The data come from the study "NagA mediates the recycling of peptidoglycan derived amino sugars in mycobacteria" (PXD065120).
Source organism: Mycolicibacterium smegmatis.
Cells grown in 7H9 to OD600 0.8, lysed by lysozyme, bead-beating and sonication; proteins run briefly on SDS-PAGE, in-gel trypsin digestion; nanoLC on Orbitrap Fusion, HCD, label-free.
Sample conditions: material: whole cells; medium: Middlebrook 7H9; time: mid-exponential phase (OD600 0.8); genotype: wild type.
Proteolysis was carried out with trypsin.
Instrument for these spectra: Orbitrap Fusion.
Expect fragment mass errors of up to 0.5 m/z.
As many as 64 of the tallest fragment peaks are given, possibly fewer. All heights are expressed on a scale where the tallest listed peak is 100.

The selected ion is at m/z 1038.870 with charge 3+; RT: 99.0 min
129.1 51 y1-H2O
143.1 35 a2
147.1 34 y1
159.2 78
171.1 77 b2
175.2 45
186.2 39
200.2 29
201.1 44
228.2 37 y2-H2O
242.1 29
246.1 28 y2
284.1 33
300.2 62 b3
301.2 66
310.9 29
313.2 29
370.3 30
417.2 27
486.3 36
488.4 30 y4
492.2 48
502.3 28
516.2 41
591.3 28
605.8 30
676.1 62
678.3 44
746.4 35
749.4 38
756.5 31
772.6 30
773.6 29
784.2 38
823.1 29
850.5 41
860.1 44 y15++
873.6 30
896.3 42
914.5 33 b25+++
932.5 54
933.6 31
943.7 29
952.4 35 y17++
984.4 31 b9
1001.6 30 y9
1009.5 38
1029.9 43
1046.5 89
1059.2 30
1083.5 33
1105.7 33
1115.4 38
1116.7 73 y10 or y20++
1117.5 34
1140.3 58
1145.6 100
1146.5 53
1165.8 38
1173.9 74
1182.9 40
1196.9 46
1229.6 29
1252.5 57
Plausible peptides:
1. VAELDNQLTDLLAPRDPHDADDIVLEVK (prob. 90%)
Chemical formula: C135H220N36O48
Monoisotopic mass: 3113.5881 Da
Share of listed intensity explained: 22%
Bond coverage: 10 of 27
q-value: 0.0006
Species: Mycolicibacterium smegmatis